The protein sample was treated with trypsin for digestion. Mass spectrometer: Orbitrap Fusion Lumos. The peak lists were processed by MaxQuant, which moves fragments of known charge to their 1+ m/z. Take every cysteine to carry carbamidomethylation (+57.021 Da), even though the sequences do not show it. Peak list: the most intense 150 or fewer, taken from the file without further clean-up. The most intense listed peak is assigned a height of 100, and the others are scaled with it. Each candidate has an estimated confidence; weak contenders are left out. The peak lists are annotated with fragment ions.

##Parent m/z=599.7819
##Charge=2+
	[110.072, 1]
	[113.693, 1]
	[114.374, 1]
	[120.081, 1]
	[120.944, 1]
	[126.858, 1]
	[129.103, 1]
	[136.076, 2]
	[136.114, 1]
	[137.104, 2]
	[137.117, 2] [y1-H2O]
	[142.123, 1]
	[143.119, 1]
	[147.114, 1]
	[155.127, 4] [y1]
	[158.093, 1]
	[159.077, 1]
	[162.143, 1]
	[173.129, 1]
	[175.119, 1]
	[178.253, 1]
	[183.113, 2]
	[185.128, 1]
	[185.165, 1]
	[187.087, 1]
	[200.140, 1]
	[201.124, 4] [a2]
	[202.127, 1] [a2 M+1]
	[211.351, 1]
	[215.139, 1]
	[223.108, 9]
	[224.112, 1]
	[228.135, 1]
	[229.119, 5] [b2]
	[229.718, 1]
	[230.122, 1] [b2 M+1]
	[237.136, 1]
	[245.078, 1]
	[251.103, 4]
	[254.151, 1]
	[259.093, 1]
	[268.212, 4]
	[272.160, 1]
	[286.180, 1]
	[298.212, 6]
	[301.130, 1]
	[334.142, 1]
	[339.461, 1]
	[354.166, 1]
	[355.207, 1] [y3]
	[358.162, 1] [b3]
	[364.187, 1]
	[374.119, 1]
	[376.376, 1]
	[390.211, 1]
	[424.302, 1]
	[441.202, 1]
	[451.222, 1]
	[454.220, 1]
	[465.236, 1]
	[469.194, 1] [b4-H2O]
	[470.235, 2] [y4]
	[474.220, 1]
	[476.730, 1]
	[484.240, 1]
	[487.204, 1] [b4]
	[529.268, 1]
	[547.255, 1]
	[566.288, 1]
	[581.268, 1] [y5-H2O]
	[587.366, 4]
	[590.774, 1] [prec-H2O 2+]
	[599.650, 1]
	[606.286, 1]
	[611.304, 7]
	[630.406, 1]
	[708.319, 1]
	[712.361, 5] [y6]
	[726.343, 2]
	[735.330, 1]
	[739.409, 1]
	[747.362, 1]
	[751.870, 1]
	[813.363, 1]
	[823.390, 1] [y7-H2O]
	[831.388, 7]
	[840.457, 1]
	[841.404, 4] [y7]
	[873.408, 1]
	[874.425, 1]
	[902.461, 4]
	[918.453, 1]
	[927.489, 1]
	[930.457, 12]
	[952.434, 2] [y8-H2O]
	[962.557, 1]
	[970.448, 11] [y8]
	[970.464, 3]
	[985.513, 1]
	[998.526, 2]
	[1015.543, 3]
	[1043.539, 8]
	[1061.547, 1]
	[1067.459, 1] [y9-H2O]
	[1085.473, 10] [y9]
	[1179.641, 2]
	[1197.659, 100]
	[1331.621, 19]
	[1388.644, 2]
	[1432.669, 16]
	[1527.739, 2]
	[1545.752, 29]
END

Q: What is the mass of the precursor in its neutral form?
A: Neutral mass = 2 × (m/z − 1.00728) = 1197.549 Da.

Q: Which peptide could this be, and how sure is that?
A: LDEELEDAEK(+8)
Confidence: 99%